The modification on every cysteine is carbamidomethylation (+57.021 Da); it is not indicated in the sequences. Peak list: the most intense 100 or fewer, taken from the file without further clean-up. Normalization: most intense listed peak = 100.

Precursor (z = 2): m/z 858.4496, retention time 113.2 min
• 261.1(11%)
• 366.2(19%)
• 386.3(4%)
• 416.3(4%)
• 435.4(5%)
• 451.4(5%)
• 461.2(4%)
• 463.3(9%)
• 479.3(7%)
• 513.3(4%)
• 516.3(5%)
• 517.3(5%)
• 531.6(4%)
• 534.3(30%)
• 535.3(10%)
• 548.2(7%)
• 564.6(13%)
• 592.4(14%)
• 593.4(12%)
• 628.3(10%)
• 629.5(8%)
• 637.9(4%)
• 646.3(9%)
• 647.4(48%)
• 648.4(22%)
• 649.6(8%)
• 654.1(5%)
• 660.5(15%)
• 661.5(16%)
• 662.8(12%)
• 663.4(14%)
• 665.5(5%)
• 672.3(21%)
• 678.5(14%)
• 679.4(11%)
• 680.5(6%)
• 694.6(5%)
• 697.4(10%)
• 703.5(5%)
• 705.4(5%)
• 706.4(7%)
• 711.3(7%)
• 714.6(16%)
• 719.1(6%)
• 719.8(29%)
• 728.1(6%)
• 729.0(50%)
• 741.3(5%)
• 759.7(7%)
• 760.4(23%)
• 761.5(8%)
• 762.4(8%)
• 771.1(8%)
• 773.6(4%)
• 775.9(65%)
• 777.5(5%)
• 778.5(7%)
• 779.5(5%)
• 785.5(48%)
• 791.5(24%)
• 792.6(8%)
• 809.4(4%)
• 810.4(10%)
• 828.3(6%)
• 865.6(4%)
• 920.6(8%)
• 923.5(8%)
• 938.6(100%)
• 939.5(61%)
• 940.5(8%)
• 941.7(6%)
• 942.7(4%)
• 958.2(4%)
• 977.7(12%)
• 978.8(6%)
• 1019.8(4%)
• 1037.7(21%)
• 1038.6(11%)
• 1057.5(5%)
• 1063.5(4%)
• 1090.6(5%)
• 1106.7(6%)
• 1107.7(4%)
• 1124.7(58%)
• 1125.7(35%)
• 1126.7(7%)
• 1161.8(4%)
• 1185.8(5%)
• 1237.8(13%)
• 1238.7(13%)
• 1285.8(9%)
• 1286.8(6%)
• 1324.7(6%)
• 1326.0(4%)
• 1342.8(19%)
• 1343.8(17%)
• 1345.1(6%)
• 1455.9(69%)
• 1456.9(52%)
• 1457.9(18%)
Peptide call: MYALLSVYDKTGLLE, 0.99
PTMs: none
Calculated monoisotopic mass: 1714.8852 Da
Precursor mass error: -0.3 ppm
Matched intensity: 45%
Bonds covered: 9 of 14
Protein: Bifunctional purine biosynthesis protein ade10 (ade10, O74928)
Taxon: Schizosaccharomyces pombe
Observed mass: 1714.885 Da
Stretches of unproven order: M1-A3, Y8-D9, K10-T11, L14-E15
Peaks accounted for:
ion	m/z
b3+	366.2
a4+	451.4
b4-H2O+	461.2
b4+	479.3
b5+	592.4
y6+	660.5
b6-H2O+	661.5
b6+	679.4
b6+ iso1	680.5
b7-H2O+	760.4
b7-H2O+ iso1	761.5
b7+	778.5
y8-H2O+	920.6
b8-H2O+	923.5
y8+	938.6
y8+ iso1	939.5
y9+	1037.7
y9+ iso1	1038.6
y10-H2O+	1106.7
y10+	1124.7
y10+ iso1	1125.7
y11+	1237.8
b11+	1285.8
b11+ iso1	1286.8
b12-H2O+	1324.7
b12+	1342.8
b12+ iso1	1343.8
b13+	1455.9
b13+ iso1	1456.9

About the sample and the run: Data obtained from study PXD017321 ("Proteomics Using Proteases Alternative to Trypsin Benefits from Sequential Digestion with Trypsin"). organism=Schizosaccharomyces pombe OY26. The sample: strain: oy26; material: whole cell lysate; extract: in-gel digest with GluC. Peptides were generated by digestion with Glu-C. MS/MS on LTQ Orbitrap Elite, fragmentation by CID. Fragment tolerance: 0.5 m/z.